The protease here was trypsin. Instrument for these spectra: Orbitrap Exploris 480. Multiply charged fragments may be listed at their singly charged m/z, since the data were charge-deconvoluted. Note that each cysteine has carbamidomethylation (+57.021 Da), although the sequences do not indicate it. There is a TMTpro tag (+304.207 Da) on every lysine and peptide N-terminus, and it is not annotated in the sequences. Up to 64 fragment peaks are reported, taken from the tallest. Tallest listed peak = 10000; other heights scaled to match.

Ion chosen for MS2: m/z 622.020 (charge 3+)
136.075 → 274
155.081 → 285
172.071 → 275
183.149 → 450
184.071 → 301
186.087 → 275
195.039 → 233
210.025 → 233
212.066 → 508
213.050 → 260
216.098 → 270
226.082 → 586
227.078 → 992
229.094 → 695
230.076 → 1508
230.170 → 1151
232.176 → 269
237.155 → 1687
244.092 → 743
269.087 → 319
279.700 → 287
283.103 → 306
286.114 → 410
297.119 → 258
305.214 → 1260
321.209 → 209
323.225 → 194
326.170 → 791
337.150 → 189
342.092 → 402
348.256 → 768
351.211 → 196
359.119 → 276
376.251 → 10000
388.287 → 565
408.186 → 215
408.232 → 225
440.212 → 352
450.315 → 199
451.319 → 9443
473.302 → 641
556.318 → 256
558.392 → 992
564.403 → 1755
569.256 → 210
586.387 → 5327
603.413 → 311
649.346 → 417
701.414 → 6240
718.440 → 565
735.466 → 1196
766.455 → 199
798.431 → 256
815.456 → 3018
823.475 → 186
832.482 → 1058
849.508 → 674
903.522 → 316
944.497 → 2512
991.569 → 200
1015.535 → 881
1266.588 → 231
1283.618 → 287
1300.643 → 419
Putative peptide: APIDNEANNGLK 99%
Formula: C68[13C]14H136N18[15N]4O26
Theoretical neutral mass: 1863.0347 Da
Matched intensity: 82%
Measured neutral mass: 1863.038 Da
Ions assigned: 172.07 internal NG | 186.09 internal AN | 216.10 internal NE-28 | 226.08 internal NE-18 | 229.09 internal NN | 230.08 internal DN | 244.09 internal NE | 286.11 internal NNG | 305.21 intact tag | 326.17 internal PID | 348.26 a1 | 359.12 internal DNE | 376.25 b1 | 440.21 internal PIDN | 451.32 y1 | 473.30 b2 | 558.39 a3 | 564.40 y2 | 569.26 internal PIDNE | 586.39 b3 | 603.41 y3-18 | 701.41 b4 | 718.44 y4-17 | 735.47 y4 | 798.43 b5-17 | 815.46 b5 | 832.48 y5-17 | 849.51 y5 | 903.52 y6-17 | 944.50 b6 | 1015.54 b7 | 1283.62 b10-17 | 1300.64 b10